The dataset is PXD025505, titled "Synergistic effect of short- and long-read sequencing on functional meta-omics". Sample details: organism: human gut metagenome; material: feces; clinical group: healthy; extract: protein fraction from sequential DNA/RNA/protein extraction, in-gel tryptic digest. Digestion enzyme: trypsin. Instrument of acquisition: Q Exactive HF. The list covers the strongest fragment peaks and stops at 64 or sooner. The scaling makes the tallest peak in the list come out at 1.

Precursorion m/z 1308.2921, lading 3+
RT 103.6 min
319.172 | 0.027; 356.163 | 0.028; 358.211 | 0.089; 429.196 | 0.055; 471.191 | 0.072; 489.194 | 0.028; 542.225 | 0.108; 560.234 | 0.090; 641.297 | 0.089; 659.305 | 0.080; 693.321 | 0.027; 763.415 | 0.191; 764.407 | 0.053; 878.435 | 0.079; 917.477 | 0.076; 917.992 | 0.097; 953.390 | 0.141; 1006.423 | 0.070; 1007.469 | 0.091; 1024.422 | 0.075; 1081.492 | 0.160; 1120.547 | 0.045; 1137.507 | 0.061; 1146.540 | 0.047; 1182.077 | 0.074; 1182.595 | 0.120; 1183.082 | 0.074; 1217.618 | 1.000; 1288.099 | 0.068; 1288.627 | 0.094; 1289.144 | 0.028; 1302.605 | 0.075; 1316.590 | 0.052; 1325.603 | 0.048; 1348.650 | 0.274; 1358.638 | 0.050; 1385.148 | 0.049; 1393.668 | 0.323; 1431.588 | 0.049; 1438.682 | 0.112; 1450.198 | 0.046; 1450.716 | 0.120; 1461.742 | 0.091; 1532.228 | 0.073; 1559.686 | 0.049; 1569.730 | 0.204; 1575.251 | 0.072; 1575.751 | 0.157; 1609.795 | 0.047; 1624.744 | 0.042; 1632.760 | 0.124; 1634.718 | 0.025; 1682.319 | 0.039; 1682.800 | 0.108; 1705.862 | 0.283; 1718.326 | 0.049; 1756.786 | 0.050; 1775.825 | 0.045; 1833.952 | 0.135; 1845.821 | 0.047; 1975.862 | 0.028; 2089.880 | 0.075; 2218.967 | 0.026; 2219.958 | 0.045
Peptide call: ELMDAVDSYIPNPDREEDKPFLMPIEDVMTISGR (0.99)
Chemical formula: C170H268N42O58S3
Calculated mass: 3921.8475 Da
Bond coverage: 18 of 33
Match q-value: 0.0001
Precursor neutral mass: 3921.854 Da
Annotated peaks: y3 = 319.17 | b3-H2O = 356.16 | PFL internal = 358.21 | b4-H2O = 471.19 | b4 = 489.19 | b5-H2O = 542.23 | b5 = 560.23 | b6-H2O = 641.30 | b6 = 659.31 | y7 = 763.42 | y8 = 878.44 | y16 2+ = 917.48 | b9-H2O = 1006.42 | y9 = 1007.47 | b9 = 1024.42 | y10 = 1120.55 | b10 = 1137.51 | y20 2+ = 1182.08 | y11 = 1217.62 | b22 2+ = 1288.10 | parent-NH3 3+ = 1302.61 | y12 = 1348.65 | y24-NH3 2+ = 1385.15 | y24 2+ = 1393.67 | y25 2+ = 1450.20 | y13 = 1461.74 | y27 2+ = 1575.25 | y27 2+ 13C = 1575.75 | y28 2+ = 1632.76 | y29 2+ = 1682.32 | y15 = 1705.86 | y16 = 1833.95 | b16 = 1845.82 | b18 = 2089.88